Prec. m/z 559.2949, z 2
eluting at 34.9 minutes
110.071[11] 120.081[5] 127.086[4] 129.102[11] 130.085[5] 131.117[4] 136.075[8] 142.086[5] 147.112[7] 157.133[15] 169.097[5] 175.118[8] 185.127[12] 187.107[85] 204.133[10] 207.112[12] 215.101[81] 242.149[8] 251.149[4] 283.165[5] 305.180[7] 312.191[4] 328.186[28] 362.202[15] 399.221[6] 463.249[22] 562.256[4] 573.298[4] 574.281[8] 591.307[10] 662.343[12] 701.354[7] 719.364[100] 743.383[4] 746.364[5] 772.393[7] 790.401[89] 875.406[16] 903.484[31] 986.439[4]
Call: DVLAGAQTGTGK
Match probability: 0.99
Calculated mass: 1116.5775 Da | Intensity explained: 84% | Backbone bonds with an ion: 10 of 11 | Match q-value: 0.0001 | From protein: ATP-dependent RNA helicase, DEAD box family (VC_A0768, Q9KLH6) | Protein positions: 45-56 | Taxon: Vibrio cholerae | Observed mass: 1116.575 Da | Order taken from the database: D1-V2
Marked peaks: 129.102 y1-H2O, 130.085 y1-NH3, 147.112 y1, 157.133 int(LA-CO), 185.127 int(LA), 187.107 a2, 204.133 y2, 215.101 b2, 242.149 int(LAG), 305.180 y3, 328.186 b3, 362.202 y4, 399.221 b4, 463.249 y5, 573.298 y6-H2O, 574.281 y6-NH3, 591.307 y6, 662.343 y7, 701.354 y8-H2O, 719.364 y8, 772.393 y9-H2O, 790.401 y9, 903.484 y10

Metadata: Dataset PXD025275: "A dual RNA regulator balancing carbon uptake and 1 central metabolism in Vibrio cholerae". The biological source of the sample is Vibrio cholerae O1 biovar El Tor str. N16961. Proteolysis: trypsin. Instrument = Q Exactive Plus; fragmentation = HCD.